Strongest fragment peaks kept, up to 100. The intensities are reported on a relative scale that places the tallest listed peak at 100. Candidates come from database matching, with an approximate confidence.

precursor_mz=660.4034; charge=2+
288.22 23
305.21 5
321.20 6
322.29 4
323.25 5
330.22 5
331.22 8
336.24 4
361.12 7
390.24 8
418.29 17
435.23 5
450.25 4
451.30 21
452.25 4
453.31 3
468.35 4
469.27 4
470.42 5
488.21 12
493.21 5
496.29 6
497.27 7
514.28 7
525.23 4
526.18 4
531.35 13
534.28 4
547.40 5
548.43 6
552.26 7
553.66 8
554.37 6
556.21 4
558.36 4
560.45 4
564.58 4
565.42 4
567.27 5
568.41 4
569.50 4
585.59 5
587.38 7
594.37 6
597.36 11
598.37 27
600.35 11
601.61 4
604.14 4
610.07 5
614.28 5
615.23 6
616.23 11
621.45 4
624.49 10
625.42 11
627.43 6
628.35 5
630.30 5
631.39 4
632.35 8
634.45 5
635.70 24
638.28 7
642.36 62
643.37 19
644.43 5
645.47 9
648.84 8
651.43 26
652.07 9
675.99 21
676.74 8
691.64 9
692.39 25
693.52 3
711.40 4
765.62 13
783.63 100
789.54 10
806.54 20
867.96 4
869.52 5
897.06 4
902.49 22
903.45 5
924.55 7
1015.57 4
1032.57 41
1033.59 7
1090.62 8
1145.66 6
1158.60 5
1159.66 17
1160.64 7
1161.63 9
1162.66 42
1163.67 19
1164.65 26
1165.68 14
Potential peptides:
#1 (tmtpro)-LLQFPELR: very high
Formula: C56[13C]7H103N13[15N]2O15
Monoisotopic mass: 1318.7934 Da
Precursor error: -0.8 ppm
Protein: E1A-binding protein p400 (EP400, Q96L91)
Position in protein: 1884-1891
Protein's organism: Homo sapiens
Residues the ladder does not order: P5-E6
Labelled peaks:
  288.22 y2 +LR
  514.28 y4 +PE
  331.22 y5++ +F
  902.49 y7 +LQ
  418.29 b1 +(tmtpro)-L
  531.35 b2 +L
  806.54 b4 +QF
  1032.57 b6 +PE
  1145.66 b7 +L
  496.29 y4-H2O
  497.27 y4-NH3
  642.36 b3-NH3
  1015.57 b6-NH3
  390.24 a1
  789.54 y6 or b4-NH3
  651.43 precursor-H2O++
  1033.59 b6 iso1

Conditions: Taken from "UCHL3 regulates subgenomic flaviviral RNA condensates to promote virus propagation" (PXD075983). Sample source (organism): Homo sapiens. Conditions of this sample: strain: HEK293; material: streptavidin pulldown of cell lysate; extract: biotinylated proteins (BASU proximity labelling, streptavidin enrichment); mixed conditions: ZIKV sfRNA-BoxB or control RNA motif, Zika virus or mock infection. The proteins had been digested by trypsin. Acquisition details: instrument Q Exactive HF, fragmentation CID. The fragment scans are low resolution (about ±0.5 m/z).